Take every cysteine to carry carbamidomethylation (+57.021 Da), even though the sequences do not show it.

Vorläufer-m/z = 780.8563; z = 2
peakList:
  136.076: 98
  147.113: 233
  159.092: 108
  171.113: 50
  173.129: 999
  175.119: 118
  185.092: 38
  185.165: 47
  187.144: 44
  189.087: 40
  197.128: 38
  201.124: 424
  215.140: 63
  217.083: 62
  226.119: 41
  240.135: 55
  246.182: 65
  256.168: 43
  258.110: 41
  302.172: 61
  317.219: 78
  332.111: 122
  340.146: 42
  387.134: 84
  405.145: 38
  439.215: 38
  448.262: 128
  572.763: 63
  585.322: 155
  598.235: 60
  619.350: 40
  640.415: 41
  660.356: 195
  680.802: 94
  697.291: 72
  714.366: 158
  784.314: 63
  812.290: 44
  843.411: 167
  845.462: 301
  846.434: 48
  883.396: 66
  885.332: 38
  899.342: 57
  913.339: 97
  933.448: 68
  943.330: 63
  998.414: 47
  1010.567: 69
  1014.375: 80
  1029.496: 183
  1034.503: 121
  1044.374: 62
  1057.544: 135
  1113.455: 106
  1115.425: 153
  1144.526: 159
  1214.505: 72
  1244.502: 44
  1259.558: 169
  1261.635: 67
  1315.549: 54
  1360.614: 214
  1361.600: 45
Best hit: SLTN[+0.9840]DWEEHMAVK - 0.99
PTMs: deamidation on N4
Formula: C67H101N17O24S
Calculated monoisotopic mass: 1559.6926 Da
Error: +3.5 ppm
Backbone bonds with an ion: 11 of 12
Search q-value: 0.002
Observed mass: 1559.698 Da
Order not fixed by the main ion series: S1-L2
Explained peaks: y1 at 147.113; immonium W at 159.092; AV internal at 171.113; a2 at 173.129; LT-CO internal at 187.144; TN[+0.9840]-CO internal at 189.087; LT-H2O internal at 197.128; b2 at 201.124; LT internal at 215.140; TN[+0.9840] internal at 217.083; y2 at 246.182; b3 at 302.172; y3 at 317.219; TN[+0.9840]D internal at 332.111; HMA internal at 340.146; HMAV internal at 439.215; y4 at 448.262; y9^2+ at 572.763; y5 at 585.322; y11^2+ at 680.802; y6 at 714.366; y7 at 843.411; y8 at 1029.496; b9 at 1113.455; y9 at 1144.526; b10 at 1244.502; y10 at 1259.558; b11 at 1315.549; y11 at 1360.614

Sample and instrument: Digestion: trypsin. Acquisition instrument: Orbitrap Fusion Lumos.